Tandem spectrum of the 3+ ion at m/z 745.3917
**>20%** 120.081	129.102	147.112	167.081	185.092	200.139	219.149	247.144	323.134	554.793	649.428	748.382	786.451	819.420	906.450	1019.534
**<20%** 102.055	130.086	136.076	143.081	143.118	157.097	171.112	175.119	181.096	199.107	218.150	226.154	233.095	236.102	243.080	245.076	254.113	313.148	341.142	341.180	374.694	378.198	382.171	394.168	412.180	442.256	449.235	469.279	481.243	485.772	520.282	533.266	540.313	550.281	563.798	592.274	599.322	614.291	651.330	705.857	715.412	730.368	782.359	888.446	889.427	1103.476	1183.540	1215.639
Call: FVAKPTAAPSSSALSAPTTAGSSK
Match probability: 0.99
Other contenders: nothing close
Modified residues: none; Theoretical neutral mass: 2233.1590 Da; Precursor mass error: -2.6 ppm; Intensity explained: 68%; Bonds covered: 14 of 23; Protein match: Transcription elongation factor B polypeptide 3 (EloA, Q9VCP0); Residues: 314-337; Observed mass: 2233.153 Da
Fragment ions:
m/z 147.112: y1
m/z 378.198: y4
m/z 449.235: y5
m/z 550.281: y6
m/z 651.330: y7
m/z 748.382: y8
m/z 374.694: y8++
m/z 819.420: y9
m/z 906.450: y10
m/z 1019.534: y11
m/z 247.144: b2
m/z 715.412: b7
m/z 786.451: b8
m/z 442.256: b9++
m/z 485.772: b10++
m/z 1215.639: b13
m/z 129.102: y1-H2O
m/z 130.086: y1-NH3
m/z 730.368: y8-H2O
m/z 888.446: y10-H2O
m/z 889.427: y10-NH3
m/z 520.282: b11-H2O++
m/z 563.798: b12-H2O++
m/z 219.149: a2
m/z 143.081: AA internal
m/z 143.118: VA-CO internal
m/z 157.097: PS-CO internal
m/z 167.081: PS-H2O internal
m/z 171.112: VA internal
m/z 181.096: PT-H2O internal
m/z 185.092: PS internal
m/z 199.107: PT internal
m/z 200.139: AK internal
m/z 226.154: KP internal
m/z 341.180: PTAA internal
m/z 120.081: F immonium

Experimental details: The sample under study is from Drosophila melanogaster. Digested with trypsin. Recorded with HCD fragmentation (instrument: Q Exactive).